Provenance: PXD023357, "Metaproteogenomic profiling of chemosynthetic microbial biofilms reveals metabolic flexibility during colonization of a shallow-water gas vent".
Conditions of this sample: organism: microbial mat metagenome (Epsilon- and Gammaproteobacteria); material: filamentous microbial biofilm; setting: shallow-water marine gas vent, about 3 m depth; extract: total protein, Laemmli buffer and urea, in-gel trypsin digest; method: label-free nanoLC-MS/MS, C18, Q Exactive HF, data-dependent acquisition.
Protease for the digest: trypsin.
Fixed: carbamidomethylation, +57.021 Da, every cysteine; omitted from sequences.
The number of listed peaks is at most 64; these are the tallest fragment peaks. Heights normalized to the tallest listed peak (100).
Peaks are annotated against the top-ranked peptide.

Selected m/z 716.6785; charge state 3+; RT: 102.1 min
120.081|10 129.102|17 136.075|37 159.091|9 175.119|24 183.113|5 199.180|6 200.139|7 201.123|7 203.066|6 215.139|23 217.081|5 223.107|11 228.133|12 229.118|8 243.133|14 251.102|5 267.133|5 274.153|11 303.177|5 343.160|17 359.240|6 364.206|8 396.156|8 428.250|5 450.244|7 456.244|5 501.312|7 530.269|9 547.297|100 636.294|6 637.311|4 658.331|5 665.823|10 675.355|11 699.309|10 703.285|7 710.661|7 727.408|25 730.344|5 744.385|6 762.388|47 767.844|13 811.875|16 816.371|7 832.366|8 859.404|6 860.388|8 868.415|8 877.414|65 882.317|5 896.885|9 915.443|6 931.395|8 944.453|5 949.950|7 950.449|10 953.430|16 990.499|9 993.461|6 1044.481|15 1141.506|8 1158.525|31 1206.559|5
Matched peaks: 175.119 -> y1 +R; 303.177 -> y2 +Q; 450.244 -> y3 +F; 547.297 -> y4 +P; 274.153 -> y4(2+); 675.355 -> y5 +Q; 762.388 -> y6 +S; 877.414 -> y7 +N[Deamidated]; 990.499 -> y8 +I; 228.133 -> b3 +GGL; 343.160 -> b4 +D; 456.244 -> b5 +L; 915.443 -> b9; 1044.481 -> b10 +E; 1158.525 -> b11 +N; 530.269 -> y4-17; 658.331 -> y5-17; 859.404 -> y7-18; 860.388 -> y7-17; 1141.506 -> b11-17; 200.139 -> a3; 428.250 -> a5; 201.123 -> internal LD-28; 203.066 -> internal N[Deamidated]S; 215.139 -> internal LT; 229.118 -> internal LD; 120.081 -> imm F
Shortlist:
- GGLDLTKDDENIN[Deamidated]SQPFQR (prob. 0.99)
Formula: C90H142N26O35
Calculated monoisotopic mass: 2147.0131 Da
Precursor mass error: +0.3 ppm
Intensity explained: 57%
Bonds covered: 13 of 18
Neutral mass: 2147.014 Da
Residues whose order the peaks leave open: G1-L3, T6-D9